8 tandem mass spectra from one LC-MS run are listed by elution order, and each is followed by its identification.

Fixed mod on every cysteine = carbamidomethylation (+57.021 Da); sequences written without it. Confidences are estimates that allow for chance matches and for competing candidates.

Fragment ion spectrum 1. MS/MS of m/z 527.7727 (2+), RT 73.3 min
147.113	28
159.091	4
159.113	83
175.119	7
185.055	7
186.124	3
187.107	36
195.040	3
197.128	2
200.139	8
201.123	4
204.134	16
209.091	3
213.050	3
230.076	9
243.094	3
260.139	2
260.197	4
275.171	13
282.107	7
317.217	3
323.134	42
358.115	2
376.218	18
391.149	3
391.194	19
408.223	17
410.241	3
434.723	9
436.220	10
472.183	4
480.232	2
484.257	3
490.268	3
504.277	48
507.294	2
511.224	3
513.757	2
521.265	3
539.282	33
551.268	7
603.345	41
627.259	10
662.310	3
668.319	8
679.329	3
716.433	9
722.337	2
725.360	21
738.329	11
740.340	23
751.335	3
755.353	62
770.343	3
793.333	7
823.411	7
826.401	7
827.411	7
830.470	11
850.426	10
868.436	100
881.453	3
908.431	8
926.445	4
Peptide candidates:
1. SVLSEEALGK with a sodium ion in place of a proton (+21.982 Da) (unlocalised) [90%]
Organism: Bdellovibrio bacteriovorus
Fragment ions: y(1) = 147.113, a(2) = 159.113, y(2)-H2O = 186.124, b(2) = 187.107, int(LS) = 201.123, y(2) = 204.134, y(3) = 317.217, y(8) 2+ = 434.723, y(9) 2+ = 484.257, y(5)-H2O = 521.265, y(5) = 539.282, y(6) = 668.319, b(7) = 738.329, y(7) = 755.353, y(8)-H2O = 850.426, y(8) = 868.436, b(9) = 908.431

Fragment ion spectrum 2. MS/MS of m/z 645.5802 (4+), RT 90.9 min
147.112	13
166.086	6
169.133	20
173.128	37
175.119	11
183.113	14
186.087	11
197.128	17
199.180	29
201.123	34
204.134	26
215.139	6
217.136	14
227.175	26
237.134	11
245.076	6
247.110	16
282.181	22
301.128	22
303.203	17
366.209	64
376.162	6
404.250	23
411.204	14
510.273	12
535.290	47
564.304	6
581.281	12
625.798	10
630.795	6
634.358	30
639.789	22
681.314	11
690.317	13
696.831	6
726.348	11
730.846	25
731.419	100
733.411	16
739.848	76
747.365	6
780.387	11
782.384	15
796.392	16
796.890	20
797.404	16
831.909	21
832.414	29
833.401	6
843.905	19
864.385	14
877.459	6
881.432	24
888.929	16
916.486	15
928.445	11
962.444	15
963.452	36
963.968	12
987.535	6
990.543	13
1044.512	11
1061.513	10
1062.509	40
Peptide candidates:
1. VTVVEDHPFHSTEIANAPVMTVGK isolated at M+1 [99%]
PTMs: none; Share of listed intensity explained: 51%; Bond coverage: 14 of 23; Organism: Bdellovibrio bacteriovorus
Fragment ions: y(1) = 147.112, int(PV-CO) = 169.133, a(2) = 173.128, b(2)-H2O = 183.113, int(AN) = 186.087, int(PV) = 197.128, b(2) = 201.123, y(2) = 204.134, int(ED) = 245.076, b(3)-H2O = 282.181, y(3) = 303.203, y(7) 2+ = 366.209, y(4) = 404.250, y(5) = 535.290, b(10) 2+ = 581.281, y(6) = 634.358, b(13)-H2O 2+ = 730.846, b(13) 2+ = 739.848, b(7) = 780.387, b(14) 2+ = 796.392, b(14) 2+ isotope = 796.890, b(15) 2+ = 831.909, b(15) 2+ isotope = 832.414, b(16) 2+ = 888.929, y(9) = 916.486, b(18)-H2O 2+ = 963.968, y(10) = 987.535

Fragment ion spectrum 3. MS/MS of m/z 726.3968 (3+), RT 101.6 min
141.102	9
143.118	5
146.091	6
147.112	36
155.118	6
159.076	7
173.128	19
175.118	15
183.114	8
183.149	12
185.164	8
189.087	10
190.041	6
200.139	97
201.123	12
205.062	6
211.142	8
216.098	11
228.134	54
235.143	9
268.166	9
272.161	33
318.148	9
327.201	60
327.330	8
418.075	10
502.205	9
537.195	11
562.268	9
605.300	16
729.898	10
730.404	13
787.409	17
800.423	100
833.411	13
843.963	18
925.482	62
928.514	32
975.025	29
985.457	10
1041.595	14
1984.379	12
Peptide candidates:
1. NLVYLDSGATTLKPQSVVDR isolated at M+1 [90%]
PTMs: none; Share of listed intensity explained: 63%; Bond coverage: 9 of 19; Organism: Bdellovibrio bacteriovorus
Fragment ions: y(1) = 175.118, a(2) = 200.139, int(QS) = 216.098, b(2) = 228.134, b(3) = 327.201, y(14) 2+ = 729.898, y(14) 2+ isotope = 730.404, y(15) 2+ = 787.409, y(7) = 800.423, y(16) 2+ = 843.963, y(17) 2+ = 925.482, y(8) = 928.514, y(18) 2+ = 975.025, y(9) = 1041.595

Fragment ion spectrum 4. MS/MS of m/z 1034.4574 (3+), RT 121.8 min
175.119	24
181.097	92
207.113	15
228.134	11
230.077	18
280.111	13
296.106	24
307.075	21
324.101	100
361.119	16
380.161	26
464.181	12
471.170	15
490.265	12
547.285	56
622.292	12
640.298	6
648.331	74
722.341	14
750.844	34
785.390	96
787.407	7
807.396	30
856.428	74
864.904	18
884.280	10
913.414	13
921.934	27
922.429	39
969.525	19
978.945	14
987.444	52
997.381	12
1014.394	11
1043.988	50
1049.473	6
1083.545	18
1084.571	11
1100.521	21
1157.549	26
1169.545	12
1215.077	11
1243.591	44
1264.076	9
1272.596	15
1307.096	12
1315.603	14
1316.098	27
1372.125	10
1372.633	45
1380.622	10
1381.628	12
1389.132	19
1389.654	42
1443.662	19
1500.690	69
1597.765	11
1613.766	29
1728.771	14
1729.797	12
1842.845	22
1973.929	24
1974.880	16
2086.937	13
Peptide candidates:
1. YCFSNDNLLMNDLGAECNLAHTGSVER isolated at M+1 [99%]
PTMs: only the fixed ones; Share of listed intensity explained: 78%; Bond coverage: 22 of 26; Organism: Bdellovibrio bacteriovorus
Fragment ions: y(1) = 175.119, int(NL) = 228.134, int(ND) = 230.077, a(2) = 296.106, b(2) = 324.101, int(MND) = 361.119, int(FSND) = 464.181, b(3) = 471.170, y(4) = 490.265, y(5) = 547.285, y(11) 2+ = 622.292, y(6) = 648.331, y(13) 2+ = 722.341, y(14) 2+ = 750.844, y(7) = 785.390, y(15) 2+ = 807.396, y(8) = 856.428, y(16) 2+ = 864.904, b(7)-NH3 = 884.280, y(17)-NH3 2+ = 913.414, y(17) 2+ = 921.934, y(17) 2+ isotope = 922.429, y(9) = 969.525, y(18)-NH3 2+ = 978.945, y(18) 2+ = 987.444, b(8)-NH3 = 997.381, b(8) = 1014.394, y(19) 2+ = 1043.988, y(10) = 1083.545, y(20) 2+ = 1100.521, y(21) 2+ = 1157.549, y(22) 2+ = 1215.077, y(11) = 1243.591, y(24)-NH3 2+ = 1307.096, y(24) 2+ = 1315.603, y(24) 2+ isotope = 1316.098, y(12) = 1372.633, y(25)-NH3 2+ = 1380.622, y(25) 2+ = 1389.132, y(13) = 1443.662, y(14) = 1500.690, y(15) = 1613.766, y(16) = 1728.771, y(17) = 1842.845, y(19) = 2086.937

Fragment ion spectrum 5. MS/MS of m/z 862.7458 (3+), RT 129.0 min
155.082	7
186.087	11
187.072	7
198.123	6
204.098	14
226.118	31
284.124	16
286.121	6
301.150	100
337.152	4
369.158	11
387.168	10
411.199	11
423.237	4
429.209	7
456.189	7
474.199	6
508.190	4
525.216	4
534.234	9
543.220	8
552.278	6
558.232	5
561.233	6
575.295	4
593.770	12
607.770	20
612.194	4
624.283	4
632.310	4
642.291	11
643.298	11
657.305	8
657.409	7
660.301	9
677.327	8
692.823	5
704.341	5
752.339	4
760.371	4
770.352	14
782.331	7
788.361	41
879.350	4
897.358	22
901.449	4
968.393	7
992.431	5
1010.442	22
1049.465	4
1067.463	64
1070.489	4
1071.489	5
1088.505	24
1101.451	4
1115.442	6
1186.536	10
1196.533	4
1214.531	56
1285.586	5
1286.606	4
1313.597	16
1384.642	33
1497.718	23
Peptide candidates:
1. VSVHEDDDIGFVALPGMTSSVQPQG isolated at M+1 [99%]
PTMs: none; Share of listed intensity explained: 72%; Bond coverage: 13 of 24; Organism: Bdellovibrio bacteriovorus
Fragment ions: int(PG) = 155.082, y(2)-H2O = 186.087, y(2)-NH3 = 187.072, int(QP-CO) = 198.123, y(2) = 204.098, int(QP) = 226.118, y(3)-NH3 = 284.124, int(PGM) = 286.121, y(3) = 301.150, int(PGMT) = 387.168, y(4)-H2O = 411.199, b(4) = 423.237, y(4) = 429.209, int(PGMTS) = 474.199, b(10) 2+ = 534.234, b(5) = 552.278, int(PGMTSS) = 561.233, b(11) 2+ = 607.770, b(12) 2+ = 657.305, b(13) 2+ = 692.823, b(7) = 782.331, b(8)-H2O = 879.350, b(8) = 897.358, b(9)-H2O = 992.431, b(9) = 1010.442, b(10) = 1067.463, y(11)-H2O = 1070.489, y(11)-H2O isotope = 1071.489, y(11) = 1088.505, a(11) = 1186.536, b(11) = 1214.531, b(12) = 1313.597, b(13) = 1384.642, b(14) = 1497.718

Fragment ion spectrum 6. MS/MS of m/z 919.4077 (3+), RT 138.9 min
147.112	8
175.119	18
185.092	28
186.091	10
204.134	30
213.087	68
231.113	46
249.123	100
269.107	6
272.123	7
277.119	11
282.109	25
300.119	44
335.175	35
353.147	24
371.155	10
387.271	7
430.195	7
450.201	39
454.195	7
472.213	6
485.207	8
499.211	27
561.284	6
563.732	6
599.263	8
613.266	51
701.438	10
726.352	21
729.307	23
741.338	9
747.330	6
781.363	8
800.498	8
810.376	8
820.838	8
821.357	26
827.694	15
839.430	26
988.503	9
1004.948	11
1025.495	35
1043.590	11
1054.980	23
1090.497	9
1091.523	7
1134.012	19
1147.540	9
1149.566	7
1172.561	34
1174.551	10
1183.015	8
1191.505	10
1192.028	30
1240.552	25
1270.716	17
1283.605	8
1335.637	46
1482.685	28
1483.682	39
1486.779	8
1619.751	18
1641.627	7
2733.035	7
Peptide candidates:
1. EFPDSATAADMHFYFGELLYDMGK isolated at M+1 [99%]
PTMs: none; Share of listed intensity explained: 63%; Bond coverage: 17 of 23; Organism: Bdellovibrio bacteriovorus
Fragment ions: y(1) = 147.112, int(PD-CO) = 185.092, y(2) = 204.134, int(PD) = 213.087, a(2) = 249.123, int(MH) = 269.107, b(2) = 277.119, int(PDS-H2O) = 282.109, int(PDS) = 300.119, y(3) = 335.175, int(PDSA) = 371.155, y(4) = 450.201, y(5) = 613.266, y(6) = 726.352, y(13) 2+ = 810.376, y(7) = 839.430, y(9) = 1025.495, y(18) 2+ = 1054.980, y(19) 2+ = 1090.497, y(20) 2+ = 1134.012, y(10) = 1172.561, y(21)-NH3 2+ = 1183.015, y(21) 2+ = 1191.505, y(11) = 1335.637, y(12) = 1482.685, y(12) isotope = 1483.682, y(13) = 1619.751

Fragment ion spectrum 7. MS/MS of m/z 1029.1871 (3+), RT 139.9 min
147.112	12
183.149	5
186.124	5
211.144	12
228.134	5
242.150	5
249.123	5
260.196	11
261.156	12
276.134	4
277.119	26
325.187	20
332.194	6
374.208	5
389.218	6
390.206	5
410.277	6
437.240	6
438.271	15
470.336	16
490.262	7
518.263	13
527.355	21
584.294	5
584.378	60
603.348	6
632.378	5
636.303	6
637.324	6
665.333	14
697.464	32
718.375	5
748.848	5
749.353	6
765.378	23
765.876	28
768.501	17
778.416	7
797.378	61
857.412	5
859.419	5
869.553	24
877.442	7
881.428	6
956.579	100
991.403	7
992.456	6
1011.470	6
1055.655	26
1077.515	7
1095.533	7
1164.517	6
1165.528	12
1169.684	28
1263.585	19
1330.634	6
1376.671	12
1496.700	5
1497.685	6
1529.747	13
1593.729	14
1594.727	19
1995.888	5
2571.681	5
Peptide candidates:
1. FELGAFLSTEYAENDDLNVSTAIGGPLIK isolated at M+1 [98%]
PTMs: none; Share of listed intensity explained: 56%; Bond coverage: 17 of 28; Organism: Bdellovibrio bacteriovorus
Fragment ions: y(1) = 147.112, int(PL-CO) = 183.149, int(PL) = 211.144, int(LN) = 228.134, int(LGA) = 242.150, a(2) = 249.123, y(2) = 260.196, int(GAF) = 276.134, b(2) = 277.119, int(IGGP) = 325.187, int(LGAF) = 389.218, b(3) = 390.206, y(4) = 470.336, b(5) = 518.263, y(5) = 527.355, y(6) = 584.378, b(6) = 665.333, y(7) = 697.464, y(8) = 768.501, b(7) = 778.416, y(9) = 869.553, y(10) = 956.579, y(11) = 1055.655, b(10)-H2O = 1077.515, b(10) = 1095.533, y(12) = 1169.684

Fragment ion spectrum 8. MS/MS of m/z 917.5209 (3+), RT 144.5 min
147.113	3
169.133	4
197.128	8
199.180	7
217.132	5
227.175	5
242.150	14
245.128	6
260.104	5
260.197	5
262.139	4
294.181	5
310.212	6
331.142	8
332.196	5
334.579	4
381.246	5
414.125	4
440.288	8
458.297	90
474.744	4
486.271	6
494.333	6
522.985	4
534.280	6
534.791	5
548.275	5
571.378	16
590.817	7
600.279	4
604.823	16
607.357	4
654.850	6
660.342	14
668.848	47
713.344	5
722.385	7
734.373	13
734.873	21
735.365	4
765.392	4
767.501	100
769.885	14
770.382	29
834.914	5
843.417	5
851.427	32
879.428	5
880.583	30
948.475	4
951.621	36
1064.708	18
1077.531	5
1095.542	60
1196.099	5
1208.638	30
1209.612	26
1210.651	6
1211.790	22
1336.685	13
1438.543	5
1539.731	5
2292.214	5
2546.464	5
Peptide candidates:
1. SLGVHLDEPFIQMAFLALPVIPTLK isolated at M+1 [99%]
PTMs: none; Share of listed intensity explained: 84%; Bond coverage: 17 of 24; Organism: Bdellovibrio bacteriovorus
Fragment ions: y(1) = 147.113, int(PV-CO) = 169.133, int(PV) = 197.128, int(PF-CO) = 217.132, int(IQ) = 242.150, int(PF) = 245.128, int(QM) = 260.104, y(2) = 260.197, int(LPV) = 310.212, int(QMA) = 331.142, int(AFL) = 332.196, y(4)-H2O = 440.288, y(4) = 458.297, b(9) 2+ = 474.744, int(PFIQ) = 486.271, b(10) 2+ = 548.275, y(5) = 571.378, b(11) 2+ = 604.823, b(6) = 607.357, b(12)-NH3 2+ = 660.342, b(12) 2+ = 668.848, b(7) = 722.385, b(13) 2+ = 734.373, b(13) 2+ isotope = 734.873, y(7) = 767.501, b(14) 2+ = 769.885, b(14) 2+ isotope = 770.382, b(15)-NH3 2+ = 834.914, b(15) 2+ = 843.417, b(8) = 851.427, y(8) = 880.583, b(9) = 948.475, y(9) = 951.621, y(10) = 1064.708, b(10)-H2O = 1077.531, b(10) = 1095.542, b(11) = 1208.638, y(11) = 1211.790, b(12) = 1336.685, b(21) = 2292.214

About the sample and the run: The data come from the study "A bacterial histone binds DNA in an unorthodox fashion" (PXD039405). Sample conditions: organism: Bdellovibrio bacteriovorus; material: cells; extract: whole cell extract; method: Q Exactive, HCD, 120 min gradient. Cleavage enzyme: trypsin. Spectra were acquired by HCD fragmentation.